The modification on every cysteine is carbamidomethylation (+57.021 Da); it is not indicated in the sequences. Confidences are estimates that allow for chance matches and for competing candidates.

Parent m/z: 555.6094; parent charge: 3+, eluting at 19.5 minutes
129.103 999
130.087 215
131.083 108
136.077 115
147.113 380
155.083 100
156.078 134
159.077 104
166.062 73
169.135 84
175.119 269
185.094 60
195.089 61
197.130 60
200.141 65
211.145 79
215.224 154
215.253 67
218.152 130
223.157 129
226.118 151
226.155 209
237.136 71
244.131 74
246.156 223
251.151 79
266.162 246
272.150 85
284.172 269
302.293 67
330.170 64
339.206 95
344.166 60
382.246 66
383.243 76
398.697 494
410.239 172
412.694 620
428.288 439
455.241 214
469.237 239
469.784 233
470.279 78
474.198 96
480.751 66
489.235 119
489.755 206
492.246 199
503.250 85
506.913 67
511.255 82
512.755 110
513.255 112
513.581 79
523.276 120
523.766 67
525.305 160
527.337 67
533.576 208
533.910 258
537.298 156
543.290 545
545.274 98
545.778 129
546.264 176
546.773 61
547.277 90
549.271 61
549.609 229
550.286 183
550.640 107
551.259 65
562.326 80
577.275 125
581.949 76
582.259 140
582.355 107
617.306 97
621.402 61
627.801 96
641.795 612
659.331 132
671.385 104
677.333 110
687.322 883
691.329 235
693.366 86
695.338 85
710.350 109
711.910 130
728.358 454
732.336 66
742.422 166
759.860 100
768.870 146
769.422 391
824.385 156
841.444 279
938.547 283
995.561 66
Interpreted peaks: y1-H2O = 129.103 | y1-NH3 = 130.087 | imm(Y) = 136.077 | y1 = 147.113 | y2-H2O = 266.162 | y2 = 284.172 | internal ISE = 330.170 | b5++ = 344.166 | y3 = 383.243 | b6++ = 412.694 | b7++ = 469.237 | y8-H2O++ = 480.751 | y8++ = 489.755 | b8++ = 512.755 | b8++ 13C = 513.255 | precursor-H2O+++ = 549.609 | b9++ = 577.275 | b10++ = 641.795 | a5 = 659.331 | b5 = 687.322 | b11++ = 691.329 | y6-H2O = 710.350 | y6 = 728.358 | b12++ = 759.860 | b6 = 824.385 | y7 = 841.444
Peptide: YRETHHISEEVHK
Probability correct: 99%
Not ruled out: none
Molecular formula: C72H109N23O23
Calculated mass: 1663.8067 Da
Error: -0.2 ppm
Intensity explained: 42%
Backbone bonds with an ion: 8 of 12
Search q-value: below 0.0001
Protein match: Cyclic nucleotide-binding domain-containing protein (Esi_0173_0022, D7FN16)
Position in protein: 438-450
Species: Ectocarpus siliculosus
Residues whose order the peaks leave open: Y1-H5

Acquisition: Organism(s): Ectocarpus siliculosus. The sample: strain: Ec32; material: histones from isolated nuclei; extract: acid-extracted histones, SDS-PAGE gel band, protease digest. Peptides were produced with trypsin as the protease. Peptides were fragmented with HCD and the spectra were recorded on Q Exactive HF-X.